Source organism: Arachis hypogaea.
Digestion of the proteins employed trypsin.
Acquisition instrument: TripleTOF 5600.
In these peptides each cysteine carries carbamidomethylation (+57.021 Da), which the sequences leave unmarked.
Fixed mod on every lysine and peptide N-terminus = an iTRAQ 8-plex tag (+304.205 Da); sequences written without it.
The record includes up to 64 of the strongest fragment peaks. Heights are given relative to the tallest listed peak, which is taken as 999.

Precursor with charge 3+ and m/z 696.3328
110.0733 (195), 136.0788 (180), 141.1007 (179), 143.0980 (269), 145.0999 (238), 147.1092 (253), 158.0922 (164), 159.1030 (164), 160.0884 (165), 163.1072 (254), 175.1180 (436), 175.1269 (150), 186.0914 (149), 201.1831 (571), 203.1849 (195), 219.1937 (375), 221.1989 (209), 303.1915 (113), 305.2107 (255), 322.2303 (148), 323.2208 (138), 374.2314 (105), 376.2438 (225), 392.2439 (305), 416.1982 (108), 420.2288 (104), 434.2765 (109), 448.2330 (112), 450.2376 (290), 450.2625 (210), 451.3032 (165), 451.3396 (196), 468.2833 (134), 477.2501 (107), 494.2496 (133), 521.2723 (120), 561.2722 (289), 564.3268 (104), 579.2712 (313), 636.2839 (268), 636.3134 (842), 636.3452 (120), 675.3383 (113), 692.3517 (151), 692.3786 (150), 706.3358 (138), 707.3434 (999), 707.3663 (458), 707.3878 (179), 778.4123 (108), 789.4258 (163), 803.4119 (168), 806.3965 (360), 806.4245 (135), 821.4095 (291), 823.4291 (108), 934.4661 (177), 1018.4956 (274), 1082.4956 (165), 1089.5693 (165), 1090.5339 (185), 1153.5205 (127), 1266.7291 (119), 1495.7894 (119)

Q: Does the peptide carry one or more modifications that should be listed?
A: Yes. Present: deamidation on N3 and oxidation on M9.

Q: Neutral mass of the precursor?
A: The neutral mass is 2085.977 Da, from (m/z − 1.00728) × 3.

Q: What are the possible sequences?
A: SEN(deam)AVQANM(ox)ELEFQR (firm)

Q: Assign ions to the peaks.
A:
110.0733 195 unknown
136.0788 180 unknown
141.1007 179 unknown
143.0980 269 unknown
145.0999 238 unknown
147.1092 253 unknown
158.0922 164 y1-NH3
159.1030 164 unknown
160.0884 165 unknown
163.1072 254 unknown
175.1180 436 y1
175.1269 150 unknown
186.0914 149 unknown
201.1831 571 unknown
203.1849 195 unknown
219.1937 375 unknown
221.1989 209 unknown
303.1915 113 unknown
305.2107 255 whole tag
322.2303 148 unknown
323.2208 138 unknown
374.2314 105 unknown
376.2438 225 unknown
392.2439 305 b1
416.1982 108 unknown
420.2288 104 unknown
434.2765 109 unknown
448.2330 112 unknown
450.2376 290 y3
450.2625 210 unknown
451.3032 165 unknown
451.3396 196 unknown
468.2833 134 unknown
477.2501 107 unknown
494.2496 133 unknown
521.2723 120 unknown
561.2722 289 y4-H2O
564.3268 104 unknown
579.2712 313 unknown
636.2839 268 unknown
636.3134 842 b3
636.3452 120 unknown
675.3383 113 y5-NH3
692.3517 151 unknown
692.3786 150 y5
706.3358 138 unknown
707.3434 999 b4
707.3663 458 unknown
707.3878 179 unknown
778.4123 108 unknown
789.4258 163 unknown
803.4119 168 y6-H2O
806.3965 360 unknown
806.4245 135 b5
821.4095 291 y6
823.4291 108 unknown
934.4661 177 b6
1018.4956 274 y8-CH4SO
1082.4956 165 y8
1089.5693 165 unknown
1090.5339 185 unknown
1153.5205 127 y9
1266.7291 119 unknown
1495.7894 119 unknown

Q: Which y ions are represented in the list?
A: y1, y3, y5, y6, y8 and y9.

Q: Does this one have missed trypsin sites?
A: None present.

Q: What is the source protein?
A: Aconitate hydratase (Ahy_A03g015651, A0A445E1C3), residues 227 to 241 (not unique: other genes encoding it, 2).

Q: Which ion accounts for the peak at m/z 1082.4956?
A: The peak at m/z 1082.4956 is the ion y8, which here means the last 8 residues (NMELEFQR), charge 1+.